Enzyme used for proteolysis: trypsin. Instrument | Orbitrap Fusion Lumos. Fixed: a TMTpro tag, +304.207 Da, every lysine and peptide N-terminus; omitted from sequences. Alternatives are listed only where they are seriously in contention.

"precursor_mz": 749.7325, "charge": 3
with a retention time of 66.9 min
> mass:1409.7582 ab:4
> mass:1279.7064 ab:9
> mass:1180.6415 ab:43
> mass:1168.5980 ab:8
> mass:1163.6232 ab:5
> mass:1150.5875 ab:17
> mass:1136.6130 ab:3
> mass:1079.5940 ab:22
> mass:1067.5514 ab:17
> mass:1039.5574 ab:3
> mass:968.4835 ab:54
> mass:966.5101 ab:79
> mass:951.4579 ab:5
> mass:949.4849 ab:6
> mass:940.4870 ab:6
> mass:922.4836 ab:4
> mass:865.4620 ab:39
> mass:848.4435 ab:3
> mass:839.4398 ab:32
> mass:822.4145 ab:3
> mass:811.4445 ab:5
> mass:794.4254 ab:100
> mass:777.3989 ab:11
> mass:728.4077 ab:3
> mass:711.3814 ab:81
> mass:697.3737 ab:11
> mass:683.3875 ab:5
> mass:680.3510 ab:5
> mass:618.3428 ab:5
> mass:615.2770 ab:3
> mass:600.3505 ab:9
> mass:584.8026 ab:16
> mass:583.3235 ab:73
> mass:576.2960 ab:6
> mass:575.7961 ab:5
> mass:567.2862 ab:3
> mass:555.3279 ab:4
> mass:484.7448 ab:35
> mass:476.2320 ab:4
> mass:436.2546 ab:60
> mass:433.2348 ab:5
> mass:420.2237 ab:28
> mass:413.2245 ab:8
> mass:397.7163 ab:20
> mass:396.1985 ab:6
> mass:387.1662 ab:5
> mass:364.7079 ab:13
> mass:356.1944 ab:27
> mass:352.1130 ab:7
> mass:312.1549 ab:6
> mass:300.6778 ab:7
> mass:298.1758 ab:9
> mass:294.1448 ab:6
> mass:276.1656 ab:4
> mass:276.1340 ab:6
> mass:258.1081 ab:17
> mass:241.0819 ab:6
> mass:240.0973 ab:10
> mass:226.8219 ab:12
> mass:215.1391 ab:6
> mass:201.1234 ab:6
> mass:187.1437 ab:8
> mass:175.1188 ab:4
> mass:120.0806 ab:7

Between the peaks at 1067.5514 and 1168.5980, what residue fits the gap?
They sit 101.0466 apart, and that matches threonine (T) (residue mass 101.0477).

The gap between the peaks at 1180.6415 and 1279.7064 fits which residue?
It works out to 99.0649, which fits valine (V) (residue mass 99.0684).

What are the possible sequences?
MFQQEVTITAPNGLHTR
Posterior probability: 0.99

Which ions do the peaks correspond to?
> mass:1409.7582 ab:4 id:unassigned
> mass:1279.7064 ab:9 id:y12
> mass:1180.6415 ab:43 id:y11
> mass:1168.5980 ab:8 id:b7
> mass:1163.6232 ab:5 id:y11-NH3
> mass:1150.5875 ab:17 id:b7-H2O
> mass:1136.6130 ab:3 id:unassigned
> mass:1079.5940 ab:22 id:y10
> mass:1067.5514 ab:17 id:b6
> mass:1039.5574 ab:3 id:a6
> mass:968.4835 ab:54 id:b5
> mass:966.5101 ab:79 id:y9
> mass:951.4579 ab:5 id:b5-NH3
> mass:949.4849 ab:6 id:y9-NH3
> mass:940.4870 ab:6 id:a5
> mass:922.4836 ab:4 id:unassigned
> mass:865.4620 ab:39 id:y8
> mass:848.4435 ab:3 id:y8-NH3
> mass:839.4398 ab:32 id:b4
> mass:822.4145 ab:3 id:b4-NH3
> mass:811.4445 ab:5 id:a4
> mass:794.4254 ab:100 id:y7
> mass:777.3989 ab:11 id:y7-NH3
> mass:728.4077 ab:3 id:unassigned
> mass:711.3814 ab:81 id:b3
> mass:697.3737 ab:11 id:y6
> mass:683.3875 ab:5 id:a3
> mass:680.3510 ab:5 id:y6-NH3
> mass:618.3428 ab:5 id:unassigned
> mass:615.2770 ab:3 id:unassigned
> mass:600.3505 ab:9 id:unassigned
> mass:584.8026 ab:16 id:unassigned
> mass:583.3235 ab:73 id:b2
> mass:576.2960 ab:6 id:unassigned
> mass:575.7961 ab:5 id:unassigned
> mass:567.2862 ab:3 id:unassigned
> mass:555.3279 ab:4 id:a2
> mass:484.7448 ab:35 id:unassigned
> mass:476.2320 ab:4 id:unassigned
> mass:436.2546 ab:60 id:b1
> mass:433.2348 ab:5 id:y8^2
> mass:420.2237 ab:28 id:unassigned
> mass:413.2245 ab:8 id:y3
> mass:397.7163 ab:20 id:y7^2
> mass:396.1985 ab:6 id:y3-NH3
> mass:387.1662 ab:5 id:unassigned
> mass:364.7079 ab:13 id:unassigned
> mass:356.1944 ab:27 id:unassigned
> mass:352.1130 ab:7 id:unassigned
> mass:312.1549 ab:6 id:unassigned
> mass:300.6778 ab:7 id:unassigned
> mass:298.1758 ab:9 id:unassigned
> mass:294.1448 ab:6 id:unassigned
> mass:276.1656 ab:4 id:y2
> mass:276.1340 ab:6 id:int FQ
> mass:258.1081 ab:17 id:int QE
> mass:241.0819 ab:6 id:unassigned
> mass:240.0973 ab:10 id:int QE-H2O
> mass:226.8219 ab:12 id:unassigned
> mass:215.1391 ab:6 id:int TI
> mass:201.1234 ab:6 id:int VT
> mass:187.1437 ab:8 id:int TI-CO
> mass:175.1188 ab:4 id:y1
> mass:120.0806 ab:7 id:Imm-F

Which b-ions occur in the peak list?
b1, b2, b3, b4, b5, b6 and b7.

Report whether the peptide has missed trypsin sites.
None.

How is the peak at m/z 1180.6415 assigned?
The m/z 1180.6415 peak is y11, meaning the last 11 residues (TITAPNGLHTR), charge 1+.